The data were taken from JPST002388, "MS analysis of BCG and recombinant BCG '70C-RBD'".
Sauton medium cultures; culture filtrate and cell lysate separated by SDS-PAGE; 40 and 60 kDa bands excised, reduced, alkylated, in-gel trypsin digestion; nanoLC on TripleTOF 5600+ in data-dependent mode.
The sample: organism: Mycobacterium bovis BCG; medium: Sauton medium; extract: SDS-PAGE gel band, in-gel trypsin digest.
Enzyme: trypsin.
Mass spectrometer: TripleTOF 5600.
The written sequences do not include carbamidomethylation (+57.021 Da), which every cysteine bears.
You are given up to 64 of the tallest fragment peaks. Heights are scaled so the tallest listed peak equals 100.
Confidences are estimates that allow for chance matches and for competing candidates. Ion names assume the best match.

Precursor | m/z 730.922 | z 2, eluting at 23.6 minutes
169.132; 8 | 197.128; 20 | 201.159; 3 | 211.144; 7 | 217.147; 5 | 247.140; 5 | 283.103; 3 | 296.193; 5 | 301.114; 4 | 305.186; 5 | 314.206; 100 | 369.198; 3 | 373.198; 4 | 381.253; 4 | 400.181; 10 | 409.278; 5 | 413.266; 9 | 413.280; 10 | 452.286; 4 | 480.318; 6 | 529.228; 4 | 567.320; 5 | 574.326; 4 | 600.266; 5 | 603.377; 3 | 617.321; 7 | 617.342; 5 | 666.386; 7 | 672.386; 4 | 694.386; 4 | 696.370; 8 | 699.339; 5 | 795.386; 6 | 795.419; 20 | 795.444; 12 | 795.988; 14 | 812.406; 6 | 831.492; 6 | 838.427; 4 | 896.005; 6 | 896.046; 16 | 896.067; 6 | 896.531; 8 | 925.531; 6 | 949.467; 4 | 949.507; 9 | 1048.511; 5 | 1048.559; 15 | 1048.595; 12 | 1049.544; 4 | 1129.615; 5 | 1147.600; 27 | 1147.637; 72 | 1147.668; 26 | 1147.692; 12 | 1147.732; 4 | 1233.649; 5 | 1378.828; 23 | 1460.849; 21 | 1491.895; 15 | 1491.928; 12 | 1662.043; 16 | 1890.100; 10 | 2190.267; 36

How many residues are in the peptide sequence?
Residues: 15.

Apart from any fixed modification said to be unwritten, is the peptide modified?
No, none to report.

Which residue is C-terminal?
Residue: valine (V).

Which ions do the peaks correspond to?
a2+ 169.132 | b2+ 197.128 | y3+ 314.206 | b4+ 409.278 | y4+ 413.280 | b5+ 480.318 | b7+ 666.386 | b8+ 795.419 | b10+ 949.507 | b11+ 1048.559 | b12-H2O+ 1129.615 | b12+ 1147.637

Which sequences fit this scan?
VPIVAGEEPGVVPVV (99%)

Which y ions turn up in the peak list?
y3 and y4.

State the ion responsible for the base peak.
Assignment for m/z 314.206: y3+, i.e. the last 3 residues (PVV), charge 1+.

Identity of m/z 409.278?
The ion b4+ accounts for m/z 409.278: the first 4 residues (VPIV), charge 1+.

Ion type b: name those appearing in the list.
b2, b4, b5, b7, b8, b10, b11 and b12.